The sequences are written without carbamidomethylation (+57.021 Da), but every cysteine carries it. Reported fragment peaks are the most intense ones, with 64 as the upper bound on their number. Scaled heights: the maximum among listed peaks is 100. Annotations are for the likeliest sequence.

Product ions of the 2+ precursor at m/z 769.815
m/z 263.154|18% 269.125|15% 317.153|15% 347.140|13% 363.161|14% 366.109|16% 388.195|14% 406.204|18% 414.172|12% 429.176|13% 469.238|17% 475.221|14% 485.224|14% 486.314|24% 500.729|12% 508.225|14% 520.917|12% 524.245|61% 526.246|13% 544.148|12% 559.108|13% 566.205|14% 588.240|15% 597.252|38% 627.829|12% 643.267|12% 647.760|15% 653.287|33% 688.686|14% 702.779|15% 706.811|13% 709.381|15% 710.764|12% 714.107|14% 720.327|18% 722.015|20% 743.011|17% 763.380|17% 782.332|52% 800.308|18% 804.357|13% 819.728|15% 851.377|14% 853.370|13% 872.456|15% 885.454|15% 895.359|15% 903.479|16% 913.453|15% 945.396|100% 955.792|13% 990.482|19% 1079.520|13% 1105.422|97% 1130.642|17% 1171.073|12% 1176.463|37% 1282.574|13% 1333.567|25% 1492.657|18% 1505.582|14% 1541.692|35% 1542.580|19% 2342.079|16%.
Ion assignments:
- 524.25: y4
- 653.29: y5 +E
- 782.33: y6 +E
- 945.40: y7 +Y
- 1105.42: y8 +C
- 1176.46: y9 +A
- 363.16: b4
Matches: {"GASFACYEEFN(+0.98)SR": "90%"}
Mods: deamidation on N11 | Molecular formula: C66H91N17O24S | Theoretical neutral mass: 1537.6144 Da | Explained intensity: 30% | Bonds covered: 6 of 12 | Organism: Mus musculus | Observed mass: 1537.615 Da | Stretches of unproven order: G1-F4, F10-R13

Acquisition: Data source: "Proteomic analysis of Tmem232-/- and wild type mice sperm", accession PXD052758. The sample was taken from Mus musculus. Conditions of this sample: material: sperm from caudal epididymis; time: 8 weeks old; multiplexed genotypes: Tmem232 knockout and wild type. The protease used was trypsin. Mass spectrometer used: timsTOF Pro. Fragment m/z values are singly charged equivalents where a charge could be assigned, and as recorded otherwise.